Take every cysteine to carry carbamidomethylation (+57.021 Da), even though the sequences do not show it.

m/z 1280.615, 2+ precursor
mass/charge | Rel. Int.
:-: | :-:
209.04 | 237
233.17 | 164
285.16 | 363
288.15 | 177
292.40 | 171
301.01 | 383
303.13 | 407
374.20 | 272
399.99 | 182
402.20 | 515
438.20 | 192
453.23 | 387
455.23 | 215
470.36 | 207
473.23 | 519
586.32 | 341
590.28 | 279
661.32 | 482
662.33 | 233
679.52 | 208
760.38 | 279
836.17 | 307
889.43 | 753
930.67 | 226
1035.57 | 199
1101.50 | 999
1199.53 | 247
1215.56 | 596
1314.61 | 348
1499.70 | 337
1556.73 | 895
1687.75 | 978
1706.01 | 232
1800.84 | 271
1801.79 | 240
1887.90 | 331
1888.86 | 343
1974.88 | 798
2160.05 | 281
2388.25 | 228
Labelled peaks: 453.23 is y3; 590.28 is y4; 661.32 is y5; 889.43 is y7; 1101.50 is y9; 1215.56 is y10; 1314.61 is y11; 1499.70 is y13; 1556.73 is y14; 1687.75 is y15; 1887.90 is y17; 1974.88 is y18; 303.13 is b3; 402.20 is b4; 473.23 is b5; 586.32 is b6; 760.38 is b8; 1800.84 is b18; 455.23 is b5-H2O; 374.20 is a4; 285.16 is NVA internal; 288.15 is LSS internal
Match: STNVALSSIMGGQVNPDEVAHFMR (confidence 0.99)
PTMs: none
Chemical formula: C108H174N32O36S2
Theoretical neutral mass: 2559.2210 Da
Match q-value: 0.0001
Species: Nitrospira moscoviensis
Stretches of unproven order: S1-N3, G12-Q13, P16-D17, F22-R24

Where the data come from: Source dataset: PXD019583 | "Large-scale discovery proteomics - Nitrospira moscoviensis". Species of origin: Nitrospira moscoviensis. The sample: run type: fraction series; strain: M-1; genome: NZ_CP011801.1; material: cells; medium: NOB mineral salts medium with nitrite; setting: membrane bioreactor, steady state; extract: soluble protein fraction, high pH reversed-phase fractionated; fraction: high pH fraction 7. Peptides were produced with trypsin as the protease. Tandem mass spectra were obtained on Q Exactive.